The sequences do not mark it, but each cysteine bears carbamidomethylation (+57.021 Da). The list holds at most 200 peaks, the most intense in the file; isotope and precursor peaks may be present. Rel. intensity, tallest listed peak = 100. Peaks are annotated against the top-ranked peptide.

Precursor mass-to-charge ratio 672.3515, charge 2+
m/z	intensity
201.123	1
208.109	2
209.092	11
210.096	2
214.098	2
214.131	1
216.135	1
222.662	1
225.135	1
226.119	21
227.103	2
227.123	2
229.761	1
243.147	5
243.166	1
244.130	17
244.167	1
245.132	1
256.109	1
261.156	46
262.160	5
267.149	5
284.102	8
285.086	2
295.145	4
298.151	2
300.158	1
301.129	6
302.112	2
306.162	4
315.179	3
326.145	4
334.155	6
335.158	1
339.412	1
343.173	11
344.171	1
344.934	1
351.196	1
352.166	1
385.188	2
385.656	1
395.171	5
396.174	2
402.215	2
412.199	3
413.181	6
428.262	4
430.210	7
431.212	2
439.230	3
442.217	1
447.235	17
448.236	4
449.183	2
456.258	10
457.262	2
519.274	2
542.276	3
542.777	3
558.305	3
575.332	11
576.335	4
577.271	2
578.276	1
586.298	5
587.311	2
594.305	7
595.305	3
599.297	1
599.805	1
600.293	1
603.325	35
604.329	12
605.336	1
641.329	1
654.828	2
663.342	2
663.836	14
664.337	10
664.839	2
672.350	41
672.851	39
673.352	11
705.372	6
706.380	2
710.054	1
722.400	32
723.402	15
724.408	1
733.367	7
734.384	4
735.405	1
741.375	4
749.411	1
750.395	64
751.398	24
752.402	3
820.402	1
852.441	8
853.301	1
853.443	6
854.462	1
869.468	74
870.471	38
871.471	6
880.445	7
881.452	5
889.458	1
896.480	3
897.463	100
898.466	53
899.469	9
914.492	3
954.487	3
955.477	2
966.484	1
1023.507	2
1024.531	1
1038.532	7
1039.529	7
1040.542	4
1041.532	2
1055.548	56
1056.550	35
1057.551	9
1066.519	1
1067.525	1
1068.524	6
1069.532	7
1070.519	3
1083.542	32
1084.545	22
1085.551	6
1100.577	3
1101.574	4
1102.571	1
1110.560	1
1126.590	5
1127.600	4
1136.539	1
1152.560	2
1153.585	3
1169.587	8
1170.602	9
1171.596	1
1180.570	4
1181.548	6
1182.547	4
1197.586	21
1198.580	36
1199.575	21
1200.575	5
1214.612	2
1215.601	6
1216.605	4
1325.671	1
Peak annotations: y2 at 261.156, y3 at 447.235, y4 at 594.305, y5 at 741.375, b2 at 214.131, b3 at 343.173, b4 at 456.258, b5 at 603.325, b6 at 750.395, b7 at 897.463, b8 at 1083.542, b8^2 at 542.276, b9 at 1197.586, b9^2 at 599.297, y2-H2O at 243.147, y2-NH3 at 244.130, y3-NH3 at 430.210, y9-H2O at 1169.587, b3-NH3 at 326.145, b4-NH3 at 439.230, b5-NH3 at 586.298, b6-NH3 at 733.367, b7-NH3 at 880.445, b8-NH3 at 1066.519, b9-NH3 at 1180.570, a3 at 315.179, a4 at 428.262, a5 at 575.332, a6 at 722.400, a7 at 869.468, a8 at 1055.548, precursor-H2O^2 at 663.342, precursor-NH3^2 at 663.836, precursor^2 at 672.350, FF-CO internal at 267.149, FF internal at 295.145, GEL internal at 300.158, WN internal at 301.129, FW-CO internal at 306.162, FW internal at 334.155, y2-NH3+i at 245.132, y2+i at 262.160, FW internal+i at 335.158, y3-NH3+i at 431.212, y3+i at 448.236, b4+i at 457.262, b8^2+i at 542.777, a5+i at 576.335, y4+i at 595.305, b5+i at 604.329, b5+2i at 605.336, precursor-NH3^2+i at 664.337, precursor-NH3^2+2i at 664.839, precursor^2+i at 672.851, precursor^2+2i at 673.352, a6+i at 723.402, a6+2i at 724.408, b6+i at 751.398, b6+2i at 752.402, a7+i at 870.471, a7+2i at 871.471, b7-NH3+i at 881.452, b7+i at 898.466, b7+2i at 899.469, a8+i at 1056.550, a8+2i at 1057.551, b8-NH3+i at 1067.525, b8+i at 1084.545, b8+2i at 1085.551
Assignment: RGELFFFWNK (secure, 99%)
Modifications: none
Elemental formula: C67H90N16O14
Theoretical neutral mass: 1342.6822 Da
Explained intensity: 76%
Cleavages seen: 8 of 9
Measured neutral mass: 1342.688 Da
Order taken from the database: R1-G2

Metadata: Taxon: Galleria mellonella. Conditions of this sample: material: saliva; time: larva; medium: beeswax. Proteins were cut into peptides with trypsin. Instrument of acquisition: Q Exactive HF.